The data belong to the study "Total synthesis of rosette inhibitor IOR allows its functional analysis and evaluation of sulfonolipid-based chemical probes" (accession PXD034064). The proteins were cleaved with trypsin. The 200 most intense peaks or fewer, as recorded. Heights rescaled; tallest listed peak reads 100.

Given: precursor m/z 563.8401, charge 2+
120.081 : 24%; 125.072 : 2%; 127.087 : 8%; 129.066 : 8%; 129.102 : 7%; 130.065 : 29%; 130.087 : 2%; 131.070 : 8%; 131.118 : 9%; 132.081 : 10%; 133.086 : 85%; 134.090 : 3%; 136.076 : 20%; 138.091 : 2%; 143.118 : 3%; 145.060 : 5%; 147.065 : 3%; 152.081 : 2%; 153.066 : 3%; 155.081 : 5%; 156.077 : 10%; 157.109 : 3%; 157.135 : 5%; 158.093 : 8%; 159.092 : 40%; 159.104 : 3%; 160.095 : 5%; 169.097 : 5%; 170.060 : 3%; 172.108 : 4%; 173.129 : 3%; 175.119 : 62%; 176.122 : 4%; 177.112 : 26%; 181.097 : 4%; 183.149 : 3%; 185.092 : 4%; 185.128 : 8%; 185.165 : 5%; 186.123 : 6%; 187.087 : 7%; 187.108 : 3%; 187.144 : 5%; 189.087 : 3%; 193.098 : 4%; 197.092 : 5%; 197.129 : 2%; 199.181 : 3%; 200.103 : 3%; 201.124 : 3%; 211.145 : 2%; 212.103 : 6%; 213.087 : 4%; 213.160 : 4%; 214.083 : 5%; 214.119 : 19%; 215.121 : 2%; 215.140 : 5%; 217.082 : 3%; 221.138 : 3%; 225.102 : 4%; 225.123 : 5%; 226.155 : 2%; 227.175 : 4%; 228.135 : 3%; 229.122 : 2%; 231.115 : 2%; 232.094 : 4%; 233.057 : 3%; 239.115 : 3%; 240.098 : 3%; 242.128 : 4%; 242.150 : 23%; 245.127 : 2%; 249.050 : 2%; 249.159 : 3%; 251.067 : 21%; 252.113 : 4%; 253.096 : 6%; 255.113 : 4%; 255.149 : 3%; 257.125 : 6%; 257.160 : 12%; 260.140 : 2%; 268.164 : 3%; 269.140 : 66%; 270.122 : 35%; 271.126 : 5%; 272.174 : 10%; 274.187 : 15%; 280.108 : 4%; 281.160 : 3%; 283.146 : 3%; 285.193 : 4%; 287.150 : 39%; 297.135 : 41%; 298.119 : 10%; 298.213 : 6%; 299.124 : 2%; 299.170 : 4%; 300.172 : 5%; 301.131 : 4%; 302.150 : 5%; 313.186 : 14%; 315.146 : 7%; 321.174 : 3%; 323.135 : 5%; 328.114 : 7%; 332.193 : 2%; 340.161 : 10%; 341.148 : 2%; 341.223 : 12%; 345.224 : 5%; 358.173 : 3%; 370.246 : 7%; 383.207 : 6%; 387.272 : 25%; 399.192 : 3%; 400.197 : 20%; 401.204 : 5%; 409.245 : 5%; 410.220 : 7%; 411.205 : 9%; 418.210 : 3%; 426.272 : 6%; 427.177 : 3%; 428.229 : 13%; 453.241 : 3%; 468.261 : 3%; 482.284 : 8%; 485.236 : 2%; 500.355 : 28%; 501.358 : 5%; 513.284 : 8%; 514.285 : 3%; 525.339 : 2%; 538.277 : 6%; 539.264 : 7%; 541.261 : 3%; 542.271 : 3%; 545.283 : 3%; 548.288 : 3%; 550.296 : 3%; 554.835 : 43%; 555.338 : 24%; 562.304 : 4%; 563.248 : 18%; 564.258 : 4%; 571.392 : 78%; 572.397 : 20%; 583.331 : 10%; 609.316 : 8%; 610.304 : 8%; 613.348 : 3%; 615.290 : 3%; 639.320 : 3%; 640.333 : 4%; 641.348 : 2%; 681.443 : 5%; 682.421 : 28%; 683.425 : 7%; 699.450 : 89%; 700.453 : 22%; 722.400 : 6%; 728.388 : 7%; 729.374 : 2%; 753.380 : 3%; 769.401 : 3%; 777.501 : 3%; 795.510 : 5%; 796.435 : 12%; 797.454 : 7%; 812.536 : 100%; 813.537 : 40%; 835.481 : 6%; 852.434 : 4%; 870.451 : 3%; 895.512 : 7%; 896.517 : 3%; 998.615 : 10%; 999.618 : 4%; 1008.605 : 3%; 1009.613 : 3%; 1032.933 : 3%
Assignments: y1 +R (175.119); y2 +V (274.187); y3 +L (387.272); y4 +L (500.355); y5 +A (571.392); y6 +Q (699.450); y7 +L (812.536); y8 +W (998.615); b2 +QW (315.146); b3 +L (428.229); y1-H2O (157.109); y1-NH3 (158.093); y2-NH3 (257.160); y3-NH3 (370.246); y6-NH3 (682.421); y7-NH3 (795.510); b2-H2O (297.135); b2-NH3 (298.119); b3-H2O (410.220); b3-NH3 (411.205); b4-H2O (538.277); b4-NH3 (539.264); b5-H2O (609.316); b5-NH3 (610.304); b6-H2O (722.400); b7-H2O (835.481); a2 (287.150); precursor-H2O(2+) (554.835); int AL-CO (157.135); int QA-CO (172.108); int AL (185.128); int LV-CO (185.165); int LL-CO (199.181); int QA (200.103); int LV (213.160); int LL (227.175); int LQ (242.150); int WL-CO (272.174); int ALL (298.213); int WL (300.172); int LQA (313.186); int LQAL (426.272); Imm-W (159.092); Imm-W M+1 (160.095); y1 M+1 (176.122); b2-NH3 M+1 (299.124); y4 M+1 (501.358); precursor-H2O(2+) M+1 (555.338); y5 M+1 (572.397); y6-NH3 M+1 (683.425); y6 M+1 (700.453); y7 M+1 (813.537); y8 M+1 (999.618)
ID: QWLQALLVR
ID confidence: very high, 99%
Molecular formula: C53H87N15O12 | Calculated monoisotopic mass: 1125.6659 Da | Cleavages seen: 8 of 8 | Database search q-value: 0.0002 | Protein: AGC/SGK protein kinase (PTSG_04602, F2U7W9) | Position in protein: 440-448 | Protein's organism: Salpingoeca rosetta | Observed mass: 1125.666 Da | Order taken from the database: none